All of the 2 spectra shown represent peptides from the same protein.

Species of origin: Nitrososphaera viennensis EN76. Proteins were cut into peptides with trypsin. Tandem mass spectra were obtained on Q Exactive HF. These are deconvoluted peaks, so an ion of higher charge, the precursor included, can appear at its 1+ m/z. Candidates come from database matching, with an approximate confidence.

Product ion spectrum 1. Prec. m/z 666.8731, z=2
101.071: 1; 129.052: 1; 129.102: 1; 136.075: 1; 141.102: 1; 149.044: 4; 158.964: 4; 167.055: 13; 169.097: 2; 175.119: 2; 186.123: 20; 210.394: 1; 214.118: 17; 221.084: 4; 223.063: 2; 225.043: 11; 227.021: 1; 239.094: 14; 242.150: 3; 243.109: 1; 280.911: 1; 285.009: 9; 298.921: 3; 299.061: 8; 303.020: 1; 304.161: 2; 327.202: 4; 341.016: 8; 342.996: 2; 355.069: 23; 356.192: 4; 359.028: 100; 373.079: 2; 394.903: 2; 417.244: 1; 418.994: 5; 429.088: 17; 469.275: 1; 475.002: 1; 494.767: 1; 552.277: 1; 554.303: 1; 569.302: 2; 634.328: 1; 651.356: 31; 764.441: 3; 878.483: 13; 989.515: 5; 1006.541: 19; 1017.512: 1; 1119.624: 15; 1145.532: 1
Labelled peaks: {"175.119": "y1 +R", "304.161": "y2 +E", "417.244": "y3 +L", "554.303": "y4 +H", "651.356": "y5 +P", "764.441": "y6 +I", "878.483": "y7 +N", "1006.541": "y8 +Q", "1119.624": "y9 +I", "214.118": "b2 +NV", "327.202": "b3 +I", "569.302": "b5 +QN", "634.328": "y5-NH3", "989.515": "y8-NH3", "494.767": "y8-H2O++", "552.277": "b5-NH3", "186.123": "a2", "356.192": "int IQN", "469.275": "int IQNI", "101.071": "immonium Q"}
Putative peptide: NVIQNIPHLER (prob. 0.99)

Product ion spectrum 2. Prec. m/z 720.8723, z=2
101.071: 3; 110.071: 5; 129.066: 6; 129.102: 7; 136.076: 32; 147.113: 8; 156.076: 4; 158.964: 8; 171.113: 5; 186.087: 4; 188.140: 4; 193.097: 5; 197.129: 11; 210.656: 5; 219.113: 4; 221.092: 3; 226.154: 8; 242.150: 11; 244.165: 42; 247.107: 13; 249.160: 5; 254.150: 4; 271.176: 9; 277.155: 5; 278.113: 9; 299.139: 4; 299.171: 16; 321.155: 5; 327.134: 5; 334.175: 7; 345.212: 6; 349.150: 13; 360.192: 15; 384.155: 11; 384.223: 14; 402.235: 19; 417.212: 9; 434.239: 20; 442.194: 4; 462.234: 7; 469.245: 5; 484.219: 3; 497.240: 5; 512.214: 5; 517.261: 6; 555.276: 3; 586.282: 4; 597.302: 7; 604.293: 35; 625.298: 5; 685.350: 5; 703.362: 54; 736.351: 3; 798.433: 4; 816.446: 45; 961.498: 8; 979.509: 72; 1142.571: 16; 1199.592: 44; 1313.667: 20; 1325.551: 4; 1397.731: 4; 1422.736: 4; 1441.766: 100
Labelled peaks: {"147.113": "y1 +K", "244.165": "y2 +P", "345.212": "y3 +T", "402.235": "y4 +G", "517.261": "y5 +D", "604.293": "y6 +S", "703.362": "y7 +V", "816.446": "y8 +I", "979.509": "y9 +Y", "1142.571": "y10 +Y", "1199.592": "y11 +G", "129.066": "b2 +GA", "242.150": "b3 +L", "299.171": "b4 +G", "462.234": "b5 +Y", "625.298": "b6 +Y", "129.102": "y1-H2O", "226.154": "y2-H2O", "384.223": "y4-H2O", "586.282": "y6-H2O", "685.350": "y7-H2O", "798.433": "y8-H2O", "961.498": "y9-H2O", "101.071": "a2", "271.176": "a4", "434.239": "a5", "597.302": "a6", "171.113": "int LG", "193.097": "int GY-CO", "221.092": "int GY", "249.160": "int YI-CO", "277.155": "int YI", "299.139": "int YY-CO", "327.134": "int YY", "334.175": "int LGY", "384.155": "int GYY", "497.240": "int LGYY", "136.076": "immonium Y"}
Putative peptide: GALGYYIVSDGTPK (prob. 0.99)

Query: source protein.
NADH-quinone oxidoreductase subunit D (nuoD, A0A060HPD0).

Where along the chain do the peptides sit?
NVIQNIPHLER (75-85), GALGYYIVSDGTPK (328-341).

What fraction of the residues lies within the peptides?
25 of its 386 residues (6%).